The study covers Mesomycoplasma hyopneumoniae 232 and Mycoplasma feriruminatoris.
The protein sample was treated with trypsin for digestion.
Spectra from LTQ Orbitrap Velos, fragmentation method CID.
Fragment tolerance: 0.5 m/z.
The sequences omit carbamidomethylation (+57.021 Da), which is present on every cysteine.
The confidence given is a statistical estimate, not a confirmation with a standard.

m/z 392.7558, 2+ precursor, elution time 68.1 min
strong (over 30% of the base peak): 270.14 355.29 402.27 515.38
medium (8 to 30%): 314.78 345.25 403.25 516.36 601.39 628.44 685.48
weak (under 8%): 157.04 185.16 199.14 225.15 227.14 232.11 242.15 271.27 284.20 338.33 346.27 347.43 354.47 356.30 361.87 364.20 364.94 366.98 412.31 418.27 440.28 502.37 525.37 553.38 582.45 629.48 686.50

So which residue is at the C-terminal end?
The residue is arginine (R).

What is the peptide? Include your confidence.
- VGILGLGR, probability 99%

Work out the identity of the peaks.
232.11 is y2+, 345.25 is y3+, 402.27 is y4+, 515.38 is y5+, 628.44 is y6+, 314.78 is y6++, 685.48 is y7+, 270.14 is b3+, 440.28 is b5+, 553.38 is b6+, 355.29 is a4+, 412.31 is a5+, 525.37 is a6+, 403.25 is y4+ iso1, 516.36 is y5+ iso1, 629.48 is y6+ iso1, 686.50 is y7+ iso1

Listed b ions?
b3, b5 and b6.

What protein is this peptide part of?
Dehydrogenase (mhp144, Q601Q7, Mesomycoplasma hyopneumoniae), residues 8 to 15.

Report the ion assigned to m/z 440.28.
The peak at m/z 440.28 comes from b5+, that is, the first 5 residues (VGILG), charge 1+.

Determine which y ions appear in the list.
y2, y3, y4, y5, y6 and y7.